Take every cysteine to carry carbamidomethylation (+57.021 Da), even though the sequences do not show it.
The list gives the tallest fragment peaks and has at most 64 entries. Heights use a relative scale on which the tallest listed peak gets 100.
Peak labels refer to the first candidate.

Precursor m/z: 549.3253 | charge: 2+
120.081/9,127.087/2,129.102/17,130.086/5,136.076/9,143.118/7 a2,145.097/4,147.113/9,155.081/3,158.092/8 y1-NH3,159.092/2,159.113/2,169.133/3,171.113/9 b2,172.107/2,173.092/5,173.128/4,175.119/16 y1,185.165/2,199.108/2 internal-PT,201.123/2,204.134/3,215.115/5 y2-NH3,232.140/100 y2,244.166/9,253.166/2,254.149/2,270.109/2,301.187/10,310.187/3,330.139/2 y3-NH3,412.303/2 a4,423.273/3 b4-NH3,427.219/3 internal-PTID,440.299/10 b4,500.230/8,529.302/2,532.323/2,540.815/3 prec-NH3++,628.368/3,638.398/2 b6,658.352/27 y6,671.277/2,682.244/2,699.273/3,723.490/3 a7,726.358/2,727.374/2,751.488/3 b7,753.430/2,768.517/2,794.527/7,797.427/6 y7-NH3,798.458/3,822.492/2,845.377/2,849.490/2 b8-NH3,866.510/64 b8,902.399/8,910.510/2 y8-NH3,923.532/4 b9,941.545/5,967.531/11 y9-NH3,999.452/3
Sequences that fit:
1. IGIRPTIDGR [0.99]
Chemical formula: C47H84N16O14
Theoretical neutral mass: 1096.6353 Da
Precursor error: +0.7 ppm
Share of listed intensity explained: 63%
Bonds covered: 6 of 9
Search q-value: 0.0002
Neutral mass: 1096.636 Da
Residues the ladder does not order: I1-G2, I3-R4, P5-T6
Probable second peptide in the scan: VPGDENWPGK/2 at m/z 549.76, with 147.113 = y1; 204.134 = y2; 254.149 = b3; 301.187 = y3; 845.377 = y7; 902.399 = y8; 999.452 = y9

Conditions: The proteins were cleaved with trypsin. Spectra were recorded on Q Exactive HF using HCD fragmentation.